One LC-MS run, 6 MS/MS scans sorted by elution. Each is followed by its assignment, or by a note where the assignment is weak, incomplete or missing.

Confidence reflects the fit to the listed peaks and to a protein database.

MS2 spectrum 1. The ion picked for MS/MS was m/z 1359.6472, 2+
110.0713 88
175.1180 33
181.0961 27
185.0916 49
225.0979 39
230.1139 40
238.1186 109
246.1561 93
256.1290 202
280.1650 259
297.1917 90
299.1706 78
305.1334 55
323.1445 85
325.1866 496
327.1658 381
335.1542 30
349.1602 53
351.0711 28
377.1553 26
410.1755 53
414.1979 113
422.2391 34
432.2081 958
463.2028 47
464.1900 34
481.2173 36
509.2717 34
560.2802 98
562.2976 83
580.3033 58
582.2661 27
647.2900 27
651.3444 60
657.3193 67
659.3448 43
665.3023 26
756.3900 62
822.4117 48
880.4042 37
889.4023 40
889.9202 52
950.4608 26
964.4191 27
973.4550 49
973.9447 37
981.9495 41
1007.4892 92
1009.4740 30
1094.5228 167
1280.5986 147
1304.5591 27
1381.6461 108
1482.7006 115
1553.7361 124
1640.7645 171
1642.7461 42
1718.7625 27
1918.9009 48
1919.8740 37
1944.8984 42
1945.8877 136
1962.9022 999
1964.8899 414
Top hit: NAHSATTWSGQYVGGAEARINTQWL (0.70)
Neutral mass: 2717.280 Da
Peaks accounted for: imm H (110.0713) | b3-18 (305.1334) | b3 (323.1445) | b4 (410.1755) | b5-18 (463.2028) | b5-17 (464.1900) | b5 (481.2173) | b6 (582.2661) | b7-18 (665.3023) | y6-18 (756.3900) | b19-17(2+) (964.4191) | b12 (1304.5591) | b19 (1944.8984)

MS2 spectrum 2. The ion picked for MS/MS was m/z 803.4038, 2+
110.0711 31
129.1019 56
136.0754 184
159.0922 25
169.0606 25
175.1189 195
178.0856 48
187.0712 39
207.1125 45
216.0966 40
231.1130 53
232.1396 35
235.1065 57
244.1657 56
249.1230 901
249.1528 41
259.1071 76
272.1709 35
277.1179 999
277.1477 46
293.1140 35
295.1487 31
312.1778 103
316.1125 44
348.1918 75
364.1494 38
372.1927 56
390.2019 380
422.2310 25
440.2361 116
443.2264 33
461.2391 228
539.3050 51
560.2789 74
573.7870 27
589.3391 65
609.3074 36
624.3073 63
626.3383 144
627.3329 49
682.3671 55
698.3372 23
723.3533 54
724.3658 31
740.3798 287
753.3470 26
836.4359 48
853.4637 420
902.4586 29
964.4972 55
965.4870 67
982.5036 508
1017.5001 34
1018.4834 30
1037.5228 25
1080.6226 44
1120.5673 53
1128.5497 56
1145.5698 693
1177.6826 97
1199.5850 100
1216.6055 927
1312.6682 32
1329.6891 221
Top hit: [Acetyl]-AYIAYELNSVQHR (0.85)
PTMs: acetylation on the N-terminus; Precursor error: -1.0 ppm; Backbone bonds with an ion: 11 of 12; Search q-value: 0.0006; Protein match: Acetyl-CoA carboxylase 1 (Acaca, Q5SWU9); Neutral mass: 1604.793 Da; Order not shown by the fragments: A1-Y2
Peaks accounted for: imm H (110.0711) | imm Y (136.0754) | y1 (175.1189) | internal AY-28 (207.1125) | internal AY (235.1065) | a2 (249.1230) | b2-18 (259.1071) | b2 (277.1179) | internal YE (293.1140) | y2-17 (295.1487) | y2 (312.1778) | internal YIA (348.1918) | internal AYE (364.1494) | b3-18 (372.1927) | b3 (390.2019) | y3 (440.2361) | b4-18 (443.2264) | b4 (461.2391) | y4 (539.3050) | y5-17 (609.3074) | b5 (624.3073) | y5 (626.3383) | y6-17 (723.3533) | y6 (740.3798) | b6 (753.3470) | y7-17 (836.4359) | y7 (853.4637) | y8-18 (964.4972) | y8-17 (965.4870) | y8 (982.5036) | y9-17 (1128.5497) | y9 (1145.5698) | y10-17 (1199.5850) | y10 (1216.6055) | y11-17 (1312.6682) | y11 (1329.6891)

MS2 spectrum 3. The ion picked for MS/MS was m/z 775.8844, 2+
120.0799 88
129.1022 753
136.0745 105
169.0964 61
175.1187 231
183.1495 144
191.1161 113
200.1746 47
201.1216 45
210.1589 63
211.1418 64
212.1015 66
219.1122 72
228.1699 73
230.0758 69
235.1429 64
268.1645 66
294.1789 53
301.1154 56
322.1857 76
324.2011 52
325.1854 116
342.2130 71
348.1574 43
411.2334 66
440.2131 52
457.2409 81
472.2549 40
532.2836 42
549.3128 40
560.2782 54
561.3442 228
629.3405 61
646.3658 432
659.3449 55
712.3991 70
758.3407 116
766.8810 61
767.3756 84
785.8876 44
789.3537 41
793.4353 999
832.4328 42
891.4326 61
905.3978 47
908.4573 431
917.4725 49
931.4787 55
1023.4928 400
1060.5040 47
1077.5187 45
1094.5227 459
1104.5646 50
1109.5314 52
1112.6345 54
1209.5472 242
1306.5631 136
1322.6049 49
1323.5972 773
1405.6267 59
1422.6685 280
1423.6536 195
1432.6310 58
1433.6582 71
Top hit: KVNN[Deamidated]ADDFPNLFR (0.99)
PTMs: deamidation on N4; Precursor error: +1.1 ppm; Backbone bonds with an ion: 11 of 12; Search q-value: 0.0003; Protein match: Acetyl-CoA carboxylase 1 (Acaca, Q5SWU9); Neutral mass: 1549.754 Da; Order not shown by the fragments: N10-L11
Peaks accounted for: imm F (120.0799) | y1 (175.1187) | a2 (200.1746) | b2-18 (210.1589) | b2-17 (211.1418) | internal PN (212.1015) | b2 (228.1699) | internal NN[Deamidated] (230.0758) | internal NN[Deamidated]A (301.1154) | y2 (322.1857) | b3-18 (324.2011) | b3-17 (325.1854) | b3 (342.2130) | b4-17 (440.2131) | b4 (457.2409) | internal FPNL (472.2549) | y4-17 (532.2836) | y4 (549.3128) | y5-17 (629.3405) | y5 (646.3658) | b7 (758.3407) | precursor-18(2+) (766.8810) | precursor-17(2+) (767.3756) | y6 (793.4353) | y7-17 (891.4326) | b8 (905.3978) | y7 (908.4573) | y8 (1023.4928) | y9 (1094.5227) | y10 (1209.5472) | y11-17 (1306.5631) | y11 (1323.5972) | y12-17 (1405.6267) | y12 (1422.6685)

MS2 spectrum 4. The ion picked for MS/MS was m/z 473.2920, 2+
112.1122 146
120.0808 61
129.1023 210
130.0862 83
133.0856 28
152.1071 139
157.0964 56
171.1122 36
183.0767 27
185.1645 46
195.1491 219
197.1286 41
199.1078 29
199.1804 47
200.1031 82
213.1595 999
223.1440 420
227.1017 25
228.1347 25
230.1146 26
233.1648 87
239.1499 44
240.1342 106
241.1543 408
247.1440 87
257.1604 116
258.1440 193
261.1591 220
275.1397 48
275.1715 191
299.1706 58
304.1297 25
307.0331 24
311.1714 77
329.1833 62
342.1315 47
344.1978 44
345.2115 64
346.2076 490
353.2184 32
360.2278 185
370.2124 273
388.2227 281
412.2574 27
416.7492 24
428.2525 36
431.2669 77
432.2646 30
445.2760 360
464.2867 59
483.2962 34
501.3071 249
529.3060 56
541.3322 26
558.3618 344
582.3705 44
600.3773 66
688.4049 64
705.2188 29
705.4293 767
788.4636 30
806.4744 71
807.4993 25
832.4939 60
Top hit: [Delta:H(2)C(2)]-LTFLVAQK (0.85)
PTMs: an acetaldehyde adduct on the N-terminus; Precursor error: -0.1 ppm; Backbone bonds with an ion: 6 of 7; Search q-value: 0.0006; Protein match: Acetyl-CoA carboxylase 1 (Acaca, Q5SWU9); Neutral mass: 944.569 Da; Order not shown by the fragments: Q7-K8
Peaks accounted for: a1 (112.1122) | imm F (120.0808) | y1-18 (129.1023) | y1-17 (130.0862) | internal VA (171.1122) | internal AQ (200.1031) | a2 (213.1595) | y4(2+) (223.1440) | internal FL-28 (233.1648) | b2 (241.1543) | y2-18 (257.1604) | y2-17 (258.1440) | internal FL (261.1591) | y2 (275.1715) | internal VAQ (299.1706) | y3-17 (329.1833) | y3 (346.2076) | y6(2+) (353.2184) | a3 (360.2278) | b3-18 (370.2124) | b3 (388.2227) | internal LVAQ (412.2574) | y4-17 (428.2525) | internal FLVA (431.2669) | y4 (445.2760) | precursor-18(2+) (464.2867) | b4-18 (483.2962) | b4 (501.3071) | y5-17 (541.3322) | y5 (558.3618) | b5-18 (582.3705) | b5 (600.3773) | y6-17 (688.4049) | y6 (705.4293) | y7-18 (788.4636) | y7 (806.4744)

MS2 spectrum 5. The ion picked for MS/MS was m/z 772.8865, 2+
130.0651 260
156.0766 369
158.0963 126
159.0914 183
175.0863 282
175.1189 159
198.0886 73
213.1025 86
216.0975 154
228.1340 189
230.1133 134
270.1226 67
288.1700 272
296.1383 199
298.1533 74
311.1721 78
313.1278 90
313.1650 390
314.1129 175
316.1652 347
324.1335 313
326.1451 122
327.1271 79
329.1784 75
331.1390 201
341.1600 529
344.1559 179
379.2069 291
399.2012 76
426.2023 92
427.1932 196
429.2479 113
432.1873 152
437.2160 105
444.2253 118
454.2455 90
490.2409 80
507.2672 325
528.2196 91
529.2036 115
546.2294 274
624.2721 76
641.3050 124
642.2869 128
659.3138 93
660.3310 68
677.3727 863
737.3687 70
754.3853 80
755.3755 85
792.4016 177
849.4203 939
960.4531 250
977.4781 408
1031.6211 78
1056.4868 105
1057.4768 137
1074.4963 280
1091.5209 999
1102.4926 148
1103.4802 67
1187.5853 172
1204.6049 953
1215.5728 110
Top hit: [Delta:H(2)C(2)]-QWLNQGDGIQGFR (0.80)
Neutral mass: 1543.758 Da
Peaks accounted for: imm W (159.0914) | y1 (175.1189) | internal LN (228.1340) | a2 (313.1650) | b2-17 (324.1335) | b2 (341.1600) | y3 (379.2069) | b3-17 (437.2160) | b3 (454.2455) | y4-17 (490.2409) | y4 (507.2672) | y6 (677.3727) | y7 (792.4016) | y8 (849.4203) | y9-17 (960.4531) | y9 (977.4781) | y10-17 (1074.4963) | y10 (1091.5209) | y11-17 (1187.5853) | y11 (1204.6049)

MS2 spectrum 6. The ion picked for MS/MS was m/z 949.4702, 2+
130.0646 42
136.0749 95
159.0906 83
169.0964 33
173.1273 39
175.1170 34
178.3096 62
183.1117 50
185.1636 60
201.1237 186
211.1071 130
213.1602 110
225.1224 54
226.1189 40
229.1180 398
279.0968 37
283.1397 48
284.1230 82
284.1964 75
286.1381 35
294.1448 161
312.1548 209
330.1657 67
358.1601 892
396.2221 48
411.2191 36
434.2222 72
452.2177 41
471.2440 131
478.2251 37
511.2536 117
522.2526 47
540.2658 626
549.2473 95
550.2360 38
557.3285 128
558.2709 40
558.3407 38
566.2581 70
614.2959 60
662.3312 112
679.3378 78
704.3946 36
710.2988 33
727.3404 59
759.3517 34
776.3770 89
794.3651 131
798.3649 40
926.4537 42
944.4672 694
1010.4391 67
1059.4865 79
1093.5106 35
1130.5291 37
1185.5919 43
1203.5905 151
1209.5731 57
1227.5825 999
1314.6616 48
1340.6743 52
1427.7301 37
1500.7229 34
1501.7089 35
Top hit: [Formyl]-TVELSIPADPANLDSEAK (0.90)
PTMs: formylation on the N-terminus; Precursor error: -3.1 ppm; Backbone bonds with an ion: 12 of 17; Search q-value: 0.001; Protein match: Acetyl-CoA carboxylase 1 (Acaca, Q5SWU9); Neutral mass: 1896.926 Da; Order not shown by the fragments: T1-V2, P10-A11, S15-K18
Peaks accounted for: internal PA (169.0964) | a2 (201.1237) | b2-18 (211.1071) | b2 (229.1180) | internal PAN (283.1397) | internal PAD (284.1230) | a3 (330.1657) | b3 (358.1601) | internal PANL (396.2221) | y4 (434.2222) | b4 (471.2440) | internal PANLD (511.2536) | b5-18 (540.2658) | y5 (549.2473) | b5 (558.2709) | internal PADPAN (566.2581) | y12(2+) (614.2959) | y6 (662.3312) | y7-17 (759.3517) | y7 (776.3770) | y9-18 (926.4537) | y9 (944.4672) | y10 (1059.4865) | y11 (1130.5291) | y12-18 (1209.5731) | y12 (1227.5825) | y13 (1340.6743)

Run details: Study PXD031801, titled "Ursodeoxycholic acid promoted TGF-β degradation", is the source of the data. The sample was prepared from Mus musculus. Enzyme used for proteolysis: trypsin. MS2 spectra: HCD, acquired on Orbitrap Fusion Lumos.